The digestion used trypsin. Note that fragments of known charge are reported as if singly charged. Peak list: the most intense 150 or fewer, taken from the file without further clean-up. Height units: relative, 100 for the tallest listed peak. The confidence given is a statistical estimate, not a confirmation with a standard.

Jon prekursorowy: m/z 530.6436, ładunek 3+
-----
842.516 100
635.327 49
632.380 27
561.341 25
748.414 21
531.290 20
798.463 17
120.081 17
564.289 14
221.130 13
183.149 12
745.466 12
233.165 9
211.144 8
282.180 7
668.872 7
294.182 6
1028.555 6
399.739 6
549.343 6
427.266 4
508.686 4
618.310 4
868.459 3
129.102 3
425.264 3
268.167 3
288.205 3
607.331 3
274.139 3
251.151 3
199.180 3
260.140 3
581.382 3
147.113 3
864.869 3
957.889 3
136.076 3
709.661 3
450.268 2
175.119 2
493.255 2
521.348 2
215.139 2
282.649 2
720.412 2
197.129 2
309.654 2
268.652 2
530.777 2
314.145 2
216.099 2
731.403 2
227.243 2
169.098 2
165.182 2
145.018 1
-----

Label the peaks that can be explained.
147.113 y1 +K; 294.182 y2 +F; 197.129 y3^2 +V; 561.341 y5 +PA; 632.380 y6 +A; 745.466 y7 +L; 842.516 y8 +P; 549.343 y11^2 +AAI; 251.151 b2 +LH; 493.255 b4 +NQ; 564.289 b5 +A; 282.649 b5^2; 635.327 b6 +A; 748.414 b7 +I; 129.102 y1-H2O; 274.139 b5-NH3^2; 618.310 b6-NH3; 309.654 b6-NH3^2; 607.331 a6; 720.412 a7; 169.098 internal AP; 183.149 internal IP-CO; 211.144 internal IP; 268.167 internal PAV; 282.180 internal AIP; 314.145 internal NQA; 120.081 immonium F

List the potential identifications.
LHNQAAIPLAPAVFK
Match probability: 99%

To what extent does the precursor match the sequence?
Theoretical m/z 530.6436; mass error 0.0 ppm.

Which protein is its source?
Proton-coupled amino acid transporter-like protein CG1139 isoform X1 (LOC118268686, A0A9R0D3U9, Spodoptera frugiperda), residues 6 to 20.